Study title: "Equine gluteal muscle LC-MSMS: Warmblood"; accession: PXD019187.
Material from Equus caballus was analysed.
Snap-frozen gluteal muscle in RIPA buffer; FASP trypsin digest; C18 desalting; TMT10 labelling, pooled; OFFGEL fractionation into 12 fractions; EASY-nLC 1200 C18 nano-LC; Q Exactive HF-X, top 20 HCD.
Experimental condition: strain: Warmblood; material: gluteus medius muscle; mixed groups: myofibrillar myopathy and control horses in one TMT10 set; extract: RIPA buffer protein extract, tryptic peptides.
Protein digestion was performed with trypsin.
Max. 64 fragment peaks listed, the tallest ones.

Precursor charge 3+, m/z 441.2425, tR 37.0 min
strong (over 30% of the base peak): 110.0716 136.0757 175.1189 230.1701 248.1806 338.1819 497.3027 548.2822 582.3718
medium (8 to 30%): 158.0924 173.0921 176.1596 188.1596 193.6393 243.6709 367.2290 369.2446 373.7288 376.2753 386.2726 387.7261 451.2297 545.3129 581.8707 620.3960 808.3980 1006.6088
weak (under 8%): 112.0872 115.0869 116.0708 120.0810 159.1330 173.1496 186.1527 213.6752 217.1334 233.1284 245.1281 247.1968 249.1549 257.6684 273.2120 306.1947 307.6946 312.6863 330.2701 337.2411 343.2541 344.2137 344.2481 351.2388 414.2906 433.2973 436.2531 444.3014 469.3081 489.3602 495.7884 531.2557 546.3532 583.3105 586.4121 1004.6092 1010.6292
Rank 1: (tmt)-RQPYPFER (very strong)
Modifications: a TMT 6/10/11-plex tag on the N-terminus
Formula: C58[13C]4H93N16[15N]O15
Monoisotopic mass: 1320.7142 Da
Error: -6.4 ppm
Share of listed intensity explained: 42%
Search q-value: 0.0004
Explained peaks:
112.0872: R-17 immonium
120.0810: F immonium
136.0757: Y immonium
158.0924: y1-17
175.1189: y1
193.6393: b1^2+
230.1701: tag ion
249.1549: b2-17^2+
257.6684: b2^2+
306.1947: b3^2+
386.2726: b1
387.7261: b4^2+
436.2531: b5^2+
451.2297: y3
497.3027: b2-17
531.2557: y4-17
548.2822: y4
808.3980: y6